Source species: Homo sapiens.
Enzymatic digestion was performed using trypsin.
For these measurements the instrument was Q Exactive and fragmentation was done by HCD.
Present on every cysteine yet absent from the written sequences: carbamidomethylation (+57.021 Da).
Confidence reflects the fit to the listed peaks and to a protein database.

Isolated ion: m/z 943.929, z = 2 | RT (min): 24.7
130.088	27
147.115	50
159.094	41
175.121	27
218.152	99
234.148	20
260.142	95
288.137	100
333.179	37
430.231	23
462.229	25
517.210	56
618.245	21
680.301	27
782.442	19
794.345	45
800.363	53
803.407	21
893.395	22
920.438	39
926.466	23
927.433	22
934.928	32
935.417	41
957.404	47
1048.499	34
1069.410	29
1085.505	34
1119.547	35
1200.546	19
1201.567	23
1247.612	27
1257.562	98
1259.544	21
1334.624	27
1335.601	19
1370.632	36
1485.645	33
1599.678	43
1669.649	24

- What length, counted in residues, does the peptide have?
  It contains 16 residues.

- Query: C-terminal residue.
  K, that is, lysine.

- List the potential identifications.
  TWNDLGDKYNSMEDAK
Certainty: 0.99
Other candidates: none

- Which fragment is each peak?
  147.115  y1+
218.152  y2+
333.179  y3+
462.229  y4+
680.301  y6+
794.345  y7+
957.404  y8+
1085.505  y9+
1200.546  y10+
1257.562  y11+
1370.632  y12+
1485.645  y13+
1599.678  y14+
800.363  y14++
893.395  y15++
288.137  b2+
517.210  b4+
130.088  y1-NH3+
260.142  a2+
934.928  parent-H2O++
935.417  parent-NH3++
159.094  immonium W